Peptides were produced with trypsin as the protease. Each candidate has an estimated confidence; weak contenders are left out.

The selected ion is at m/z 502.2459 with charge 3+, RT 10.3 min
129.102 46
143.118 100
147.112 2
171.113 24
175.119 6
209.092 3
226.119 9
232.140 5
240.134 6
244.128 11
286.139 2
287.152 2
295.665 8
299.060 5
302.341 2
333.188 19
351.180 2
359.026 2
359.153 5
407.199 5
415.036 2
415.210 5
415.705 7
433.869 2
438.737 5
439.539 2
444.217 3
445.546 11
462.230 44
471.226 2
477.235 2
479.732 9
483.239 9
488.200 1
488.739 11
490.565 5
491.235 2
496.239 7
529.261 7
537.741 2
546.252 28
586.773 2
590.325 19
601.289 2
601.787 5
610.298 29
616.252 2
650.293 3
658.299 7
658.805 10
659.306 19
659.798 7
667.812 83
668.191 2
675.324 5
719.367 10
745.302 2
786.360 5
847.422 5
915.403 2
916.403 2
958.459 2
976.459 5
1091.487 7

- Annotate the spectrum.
  175.119  y_1
232.140  y_2
333.188  y_3
462.230  y_4
590.325  y_5
295.665  y_5^2+
719.367  y_6
847.422  y_7
976.459  y_8
488.739  y_8^2+
1091.487  y_9
546.252  y_9^2+
610.298  y_10^2+
407.199  y_10^3+
667.812  y_11^2+
445.546  y_11^3+
483.239  y_12^3+
171.113  b_2
286.139  b_3
529.261  b_5
658.299  b_6
786.360  b_7
915.403  b_8
586.773  b_10^2+
444.217  y_4-18
287.152  y_5-17^2+
351.180  y_6-18^2+
415.210  y_7-18^2+
415.705  y_7-17^2+
958.459  y_8-18
479.732  y_8-18^2+
537.741  y_9-17^2+
601.289  y_10-18^2+
601.787  y_10-17^2+
658.805  y_11-18^2+
659.306  y_11-17^2+
143.118  a_2
496.239  precursor-18^3+
244.128  internal DK
359.153  internal DKD
488.200  internal DKDE
916.403  b_8 M+1

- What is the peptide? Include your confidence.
  1) GLDKDEQEKETGR: almost certain